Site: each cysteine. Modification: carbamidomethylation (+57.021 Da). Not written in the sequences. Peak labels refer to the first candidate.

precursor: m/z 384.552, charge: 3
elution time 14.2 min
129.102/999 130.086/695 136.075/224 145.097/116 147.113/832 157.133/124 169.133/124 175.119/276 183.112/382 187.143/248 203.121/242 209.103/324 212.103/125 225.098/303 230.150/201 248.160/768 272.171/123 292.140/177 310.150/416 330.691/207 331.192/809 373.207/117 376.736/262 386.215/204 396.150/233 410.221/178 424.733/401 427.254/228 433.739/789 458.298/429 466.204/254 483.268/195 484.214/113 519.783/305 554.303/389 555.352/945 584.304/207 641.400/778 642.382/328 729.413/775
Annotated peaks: y1 at 147.113, y2 at 248.160, y4 at 458.298, y5 at 555.352, y6 at 642.382, y7 at 729.413, y8++ at 433.739, y10++ at 519.783, y1-H2O at 129.102, y1-NH3 at 130.086, y2-H2O at 230.150, y8-H2O++ at 424.733, a2 at 187.143, AH internal at 209.103, HS internal at 225.098, TAH-H2O internal at 292.140, TAH internal at 310.150
Leading candidate: ITAHSSPPLTK (99%)
Theoretical neutral mass: 1150.6346 Da
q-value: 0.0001
Protein: Probable JmjC domain-containing histone demethylation protein 2C (JMJD1C, Q15652)
Protein positions: 938-948
Organism: Homo sapiens
Observed mass: 1150.634 Da
Order taken from the database: T2-A3, P8-L9

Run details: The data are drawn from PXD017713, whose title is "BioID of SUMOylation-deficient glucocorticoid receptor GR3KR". Origin (species): Homo sapiens. Conditions of this sample: strain: Flp-In 293 T-REx; material: cells; genotype: BirA*-GR3KR SUMOylation-deficient glucocorticoid receptor (K277,293,703R), tetracycline-inducible; treatment: dexamethasone; time: 6 h; extract: Strep-Tactin biotin pull-down. enzyme=trypsin. Fragmentation was carried out by HCD, with LTQ Orbitrap Elite as the instrument.